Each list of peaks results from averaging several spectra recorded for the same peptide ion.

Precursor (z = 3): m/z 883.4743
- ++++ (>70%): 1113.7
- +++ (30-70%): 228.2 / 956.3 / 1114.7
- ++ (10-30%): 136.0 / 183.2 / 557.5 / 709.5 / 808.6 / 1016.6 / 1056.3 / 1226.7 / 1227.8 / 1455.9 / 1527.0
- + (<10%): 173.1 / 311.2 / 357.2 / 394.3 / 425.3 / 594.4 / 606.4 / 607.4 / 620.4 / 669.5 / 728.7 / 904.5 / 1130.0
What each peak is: 136.0 [imm. Y] | 228.2 [b2] | 557.5 [y11(2+)] | 709.5 [y7] | 728.7 [y14(2+)] | 808.6 [y8] | 956.3 [y19(2+)] | 1016.6 [y10] | 1056.3 [y21(2+)] | 1113.7 [y11] | 1114.7 [y11 M+1] | 1130.0 [y22(2+)] | 1226.7 [y12] | 1227.8 [y12 M+1] | 1455.9 [y14] | 1527.0 [y15]
Likeliest peptide: LNYFTVSSPIATQLPHAVGAAYSLK
Probability correct: 90%
PTMs: none
Share of listed intensity explained: 82%
Bond coverage: 11 of 24
Stretches of unproven order: L1-N2, T5-V6, S7-I10, T12-Q13, H16-A17, G19-K25

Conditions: The material is from Zea mays. The technique used to fragment the peptides was HCD. Fragment masses are of low resolution, good to about 0.5 m/z.